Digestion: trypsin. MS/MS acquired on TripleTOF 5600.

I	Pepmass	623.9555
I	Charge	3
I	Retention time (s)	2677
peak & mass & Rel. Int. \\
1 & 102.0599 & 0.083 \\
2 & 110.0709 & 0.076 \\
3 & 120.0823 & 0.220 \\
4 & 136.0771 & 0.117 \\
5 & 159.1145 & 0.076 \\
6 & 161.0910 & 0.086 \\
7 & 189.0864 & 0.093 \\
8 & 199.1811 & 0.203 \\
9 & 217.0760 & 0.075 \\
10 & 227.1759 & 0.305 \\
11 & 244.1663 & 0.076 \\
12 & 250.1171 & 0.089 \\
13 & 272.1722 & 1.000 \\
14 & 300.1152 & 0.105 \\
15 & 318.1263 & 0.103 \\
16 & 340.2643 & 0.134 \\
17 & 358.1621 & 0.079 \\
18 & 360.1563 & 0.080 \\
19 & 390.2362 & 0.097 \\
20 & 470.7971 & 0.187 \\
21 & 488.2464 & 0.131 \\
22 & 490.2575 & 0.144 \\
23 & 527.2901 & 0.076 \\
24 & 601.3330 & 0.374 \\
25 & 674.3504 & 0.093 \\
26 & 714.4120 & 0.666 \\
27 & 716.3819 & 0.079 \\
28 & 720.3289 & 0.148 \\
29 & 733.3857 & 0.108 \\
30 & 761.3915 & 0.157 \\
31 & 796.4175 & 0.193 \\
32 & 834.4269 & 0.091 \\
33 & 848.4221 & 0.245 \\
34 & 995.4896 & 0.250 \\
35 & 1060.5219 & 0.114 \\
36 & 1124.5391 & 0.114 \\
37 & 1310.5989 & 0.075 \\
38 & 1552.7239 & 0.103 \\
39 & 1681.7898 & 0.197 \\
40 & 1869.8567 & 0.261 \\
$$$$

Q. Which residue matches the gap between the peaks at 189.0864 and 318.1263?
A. With a residue mass of 129.0426, glutamate (E) matches the gap of 129.0399.

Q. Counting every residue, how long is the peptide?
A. 17 residues long.

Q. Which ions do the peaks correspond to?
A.
110.0709,imm H
120.0823,imm F
161.0910,a2
189.0864,b2
300.1152,b3-H2O
318.1263,b3
358.1621,int. LED
390.2362,y4
527.2901,y5
674.3504,y6
720.3289,y13++
761.3915,y7
848.4221,y8
995.4896,y9
1124.5391,y10
1310.5989,y12
1552.7239,y14
1681.7898,y15

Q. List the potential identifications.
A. TSELEDAEFSSFHSGVK 99%